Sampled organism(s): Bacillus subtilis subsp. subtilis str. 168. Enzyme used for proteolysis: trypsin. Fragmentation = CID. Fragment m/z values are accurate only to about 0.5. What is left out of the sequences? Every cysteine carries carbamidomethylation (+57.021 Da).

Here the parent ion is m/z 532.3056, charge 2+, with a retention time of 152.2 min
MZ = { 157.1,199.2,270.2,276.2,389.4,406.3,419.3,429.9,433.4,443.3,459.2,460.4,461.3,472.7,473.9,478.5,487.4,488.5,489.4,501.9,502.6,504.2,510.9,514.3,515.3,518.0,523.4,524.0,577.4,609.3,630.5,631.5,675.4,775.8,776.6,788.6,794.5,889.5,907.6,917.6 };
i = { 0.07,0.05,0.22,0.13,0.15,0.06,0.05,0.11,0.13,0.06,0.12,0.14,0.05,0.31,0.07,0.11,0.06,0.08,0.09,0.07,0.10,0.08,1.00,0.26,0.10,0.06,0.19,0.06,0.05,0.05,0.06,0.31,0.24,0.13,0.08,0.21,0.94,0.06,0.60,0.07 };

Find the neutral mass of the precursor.
1062.597 Da. Working: subtract the proton mass 1.00728 from the m/z, then multiply by 2.

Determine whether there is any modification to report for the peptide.
Yes, record carbamylation on the N-terminus.

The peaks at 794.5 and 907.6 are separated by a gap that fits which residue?
A residue mass of 113.1, that of leucine or isoleucine (L/I), matches the observed gap of 113.1.

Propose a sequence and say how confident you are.
  (carb)-ILYELLEK | 0.85

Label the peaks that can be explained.
| m/z | ion |
|---|---|
| 157.1 | b1 |
| 270.2 | b2 |
| 276.2 | y2 |
| 389.4 | y3 |
| 433.4 | b3 |
| 502.6 | y4 |
| 523.4 | p-H2O++ |
| 631.5 | y5 |
| 675.4 | b5 |
| 788.6 | b6 |
| 794.5 | y6 |
| 907.6 | y7 |
| 917.6 | b7 |

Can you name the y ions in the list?
y2, y3, y4, y5, y6 and y7.

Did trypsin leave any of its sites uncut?
No site was missed.